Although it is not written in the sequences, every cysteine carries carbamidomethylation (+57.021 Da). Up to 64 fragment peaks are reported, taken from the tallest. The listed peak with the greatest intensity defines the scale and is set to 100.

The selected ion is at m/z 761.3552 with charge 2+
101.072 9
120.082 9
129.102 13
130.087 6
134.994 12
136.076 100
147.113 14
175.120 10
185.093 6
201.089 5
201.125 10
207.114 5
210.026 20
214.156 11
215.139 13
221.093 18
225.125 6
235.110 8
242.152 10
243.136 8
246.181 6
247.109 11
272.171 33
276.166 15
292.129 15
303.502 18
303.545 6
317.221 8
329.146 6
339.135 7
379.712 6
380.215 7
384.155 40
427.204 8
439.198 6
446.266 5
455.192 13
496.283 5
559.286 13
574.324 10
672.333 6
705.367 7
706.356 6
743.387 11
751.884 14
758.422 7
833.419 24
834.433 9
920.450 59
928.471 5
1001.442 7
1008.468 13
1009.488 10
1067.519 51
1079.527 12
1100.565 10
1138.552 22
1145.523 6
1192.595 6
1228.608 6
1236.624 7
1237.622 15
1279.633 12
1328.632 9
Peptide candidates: {"YGYAFSAGMGAEAVK": "99%"}
Formula: C69H100N16O21S
Cleavages seen: 11 of 14
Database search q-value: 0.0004
Precursor neutral mass: 1520.696 Da
Order not shown by the fragments: Y1-G2, A7-G8, G10-A11
What each peak is: immonium F 120.082; y1-H2O 129.102; y1-NH3 130.087; immonium Y 136.076; y1 147.113; internal AE 201.089; internal YA-CO 207.114; b2 221.093; internal YA 235.110; y2 246.181; internal GYA 292.129; y3 317.221; internal GAEA 329.146; b3 384.155; internal GYAF 439.198; y4 446.266; b4 455.192; y6 574.324; y7 705.367; y9 833.419; y10 920.450; y11 1067.519; y12 1138.552

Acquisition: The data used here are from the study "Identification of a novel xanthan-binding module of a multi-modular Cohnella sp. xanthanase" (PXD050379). Sample organism: Cohnella sp. Conditions of this sample: strain: 56 VKM B-36720; genome: JAZDQE000000000; material: culture supernatant (secretome); extract: in-gel tryptic digest. Proteins were cut into peptides with trypsin. Spectra were acquired by HCD fragmentation; the instrument was Q Exactive HF.